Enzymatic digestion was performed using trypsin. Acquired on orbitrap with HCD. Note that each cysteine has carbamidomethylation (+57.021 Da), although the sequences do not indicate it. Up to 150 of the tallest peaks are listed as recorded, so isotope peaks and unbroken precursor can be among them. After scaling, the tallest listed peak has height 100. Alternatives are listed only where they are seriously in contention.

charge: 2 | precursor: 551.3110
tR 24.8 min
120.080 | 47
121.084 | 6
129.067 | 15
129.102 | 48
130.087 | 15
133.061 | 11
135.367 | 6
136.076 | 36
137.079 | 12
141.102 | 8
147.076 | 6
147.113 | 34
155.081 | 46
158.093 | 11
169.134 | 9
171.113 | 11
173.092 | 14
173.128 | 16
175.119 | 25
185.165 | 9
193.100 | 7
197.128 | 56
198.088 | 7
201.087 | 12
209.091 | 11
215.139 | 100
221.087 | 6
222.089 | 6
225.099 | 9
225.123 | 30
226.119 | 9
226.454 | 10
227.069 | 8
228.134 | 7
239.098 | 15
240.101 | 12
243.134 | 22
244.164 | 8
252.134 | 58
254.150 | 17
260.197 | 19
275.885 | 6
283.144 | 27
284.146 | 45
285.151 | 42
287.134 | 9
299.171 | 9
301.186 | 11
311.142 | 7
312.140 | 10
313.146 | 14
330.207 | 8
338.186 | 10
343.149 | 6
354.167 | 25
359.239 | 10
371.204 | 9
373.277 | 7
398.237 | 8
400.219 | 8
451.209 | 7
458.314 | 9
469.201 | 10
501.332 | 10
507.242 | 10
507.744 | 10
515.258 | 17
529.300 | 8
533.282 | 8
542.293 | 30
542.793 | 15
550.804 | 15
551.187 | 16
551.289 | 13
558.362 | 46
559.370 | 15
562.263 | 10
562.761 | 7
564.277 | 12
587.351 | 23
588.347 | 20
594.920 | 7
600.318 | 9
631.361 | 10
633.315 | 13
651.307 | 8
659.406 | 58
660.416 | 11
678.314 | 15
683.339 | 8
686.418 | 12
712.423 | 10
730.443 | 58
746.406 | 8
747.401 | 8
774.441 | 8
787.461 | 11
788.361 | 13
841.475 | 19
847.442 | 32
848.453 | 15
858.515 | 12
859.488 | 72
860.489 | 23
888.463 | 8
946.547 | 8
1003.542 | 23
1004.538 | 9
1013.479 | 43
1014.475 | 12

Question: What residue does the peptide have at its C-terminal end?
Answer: Lysine, written K.

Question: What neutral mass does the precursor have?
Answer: 1100.607 Da = 2 × (m/z − 1.00728).

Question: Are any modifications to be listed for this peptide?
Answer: The answer is no.

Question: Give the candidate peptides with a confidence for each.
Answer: EIEATGGAIIK
Match confidence: 99%

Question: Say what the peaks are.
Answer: 129.102 y(1)-H2O | 130.087 y(1)-NH3 | 147.113 y(1) | 215.139 a(2) | 225.123 b(2)-H2O | 243.134 b(2) | 260.197 y(2) | 287.134 int. ATGG | 299.171 int. GGAI | 330.207 y(7)^2 | 354.167 b(3)-H2O | 373.277 y(3) | 501.332 y(5) | 558.362 y(6) | 559.370 y(6) iso1 | 659.406 y(7) | 712.423 y(8)-H2O | 730.443 y(8) | 841.475 y(9)-H2O | 859.488 y(9) | 860.489 y(9) iso1

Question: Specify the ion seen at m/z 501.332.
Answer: The peak at m/z 501.332 belongs to y(5), i.e. the last 5 residues (GAIIK), charge 1+.